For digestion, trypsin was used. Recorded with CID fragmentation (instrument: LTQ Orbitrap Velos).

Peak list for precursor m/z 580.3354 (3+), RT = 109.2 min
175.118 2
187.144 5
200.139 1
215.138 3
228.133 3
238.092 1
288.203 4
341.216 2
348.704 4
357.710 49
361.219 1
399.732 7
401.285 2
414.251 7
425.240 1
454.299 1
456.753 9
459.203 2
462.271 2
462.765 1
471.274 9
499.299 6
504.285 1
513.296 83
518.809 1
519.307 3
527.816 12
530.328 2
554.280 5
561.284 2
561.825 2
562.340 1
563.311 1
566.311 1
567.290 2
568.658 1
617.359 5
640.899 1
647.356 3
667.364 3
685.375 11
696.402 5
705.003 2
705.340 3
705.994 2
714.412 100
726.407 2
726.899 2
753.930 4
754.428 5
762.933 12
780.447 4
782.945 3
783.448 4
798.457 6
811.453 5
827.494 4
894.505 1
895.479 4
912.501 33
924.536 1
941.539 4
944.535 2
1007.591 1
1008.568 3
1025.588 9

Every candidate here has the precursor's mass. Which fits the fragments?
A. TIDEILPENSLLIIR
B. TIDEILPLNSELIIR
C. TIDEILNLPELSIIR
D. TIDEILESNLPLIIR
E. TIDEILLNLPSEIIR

Candidate E. The b and y ions that match come to 9 for A, 9 for B, 12 for C, 9 for D and 20 for E.

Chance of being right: 99%
Ion assignments:
y6: 714.412
y4-NH3: 513.296
y6(2+): 357.710
b8: 912.501
y9(2+): 527.816
y13(2+): 762.933
b6: 685.375
b9: 1025.588
y8(2+): 471.274
y7(2+): 414.251
b7: 798.457
b5-H2O: 554.280
a2: 187.144
y13-H2O(2+)+i: 754.428
y5: 617.359
y6-H2O: 696.402
y13-H2O(2+): 753.930
b8-NH3: 895.479
y7: 827.494
y8: 941.539
y2: 288.203
y6-H2O(2+): 348.704
b7-H2O: 780.447
b6-H2O: 667.364
b2: 215.138
int. LN: 228.133
y9-NH3(2+): 519.307
y3: 401.285
int. LLN: 341.216
y4: 530.328
y1: 175.118
y8-H2O(2+): 462.271
b4: 459.203
int. ILLN: 454.299
y11(2+): 640.899
y8-NH3(2+): 462.765
y9-H2O(2+): 518.809
int. LN-CO: 200.139